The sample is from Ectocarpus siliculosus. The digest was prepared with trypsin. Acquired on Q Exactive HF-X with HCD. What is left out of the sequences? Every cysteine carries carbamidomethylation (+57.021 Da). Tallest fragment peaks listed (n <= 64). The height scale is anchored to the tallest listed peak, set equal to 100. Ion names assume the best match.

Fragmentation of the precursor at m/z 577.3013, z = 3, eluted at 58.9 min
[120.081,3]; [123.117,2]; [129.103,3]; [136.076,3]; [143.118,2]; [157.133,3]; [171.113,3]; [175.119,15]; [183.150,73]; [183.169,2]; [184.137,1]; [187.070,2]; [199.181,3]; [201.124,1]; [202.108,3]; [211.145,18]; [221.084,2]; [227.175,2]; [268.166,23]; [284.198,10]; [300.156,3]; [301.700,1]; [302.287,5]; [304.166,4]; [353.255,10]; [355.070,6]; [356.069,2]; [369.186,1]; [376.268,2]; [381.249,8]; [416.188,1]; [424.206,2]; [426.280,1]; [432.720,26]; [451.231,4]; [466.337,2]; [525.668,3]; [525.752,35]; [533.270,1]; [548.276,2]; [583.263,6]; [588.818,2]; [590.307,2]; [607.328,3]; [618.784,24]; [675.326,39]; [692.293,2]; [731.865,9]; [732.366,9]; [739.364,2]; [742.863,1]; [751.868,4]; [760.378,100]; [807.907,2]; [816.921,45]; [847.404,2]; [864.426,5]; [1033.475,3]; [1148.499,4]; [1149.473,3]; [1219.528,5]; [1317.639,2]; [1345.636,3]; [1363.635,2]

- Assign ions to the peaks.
  y(1) +R = 175.119, y(3) +FE = 451.231, y(4) +R = 607.328, y(6) +QE = 864.426, y(6)²⁺ = 432.720, y(8)²⁺ +AD = 525.752, y(9)²⁺ +D = 583.263, y(10)²⁺ +A = 618.784, y(11)²⁺ +L = 675.326, y(12)²⁺ +L = 731.865, y(13)²⁺ +G = 760.378, y(14)²⁺ +L = 816.921, b(2) +PL = 211.145, b(3) +G = 268.166, b(4) +L = 381.249, y(4)-NH3 = 590.307, y(6)-NH3 = 847.404, y(6)-NH3²⁺ = 424.206, y(8)-NH3 = 1033.475, y(9)-NH3 = 1148.499, y(10)-NH3 = 1219.528, y(13)-NH3²⁺ = 751.868, a(2) = 183.150, a(4) = 353.255, int LG-CO = 143.118, int LG = 171.113, int AD = 187.070, int LL-CO = 199.181, int LL = 227.175, int LGL = 284.198, int LAD = 300.156, Imm-F = 120.081, y(12)²⁺ iso1 = 732.366

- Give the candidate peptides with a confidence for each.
  PLGLLADADQERFER
Reliability: firm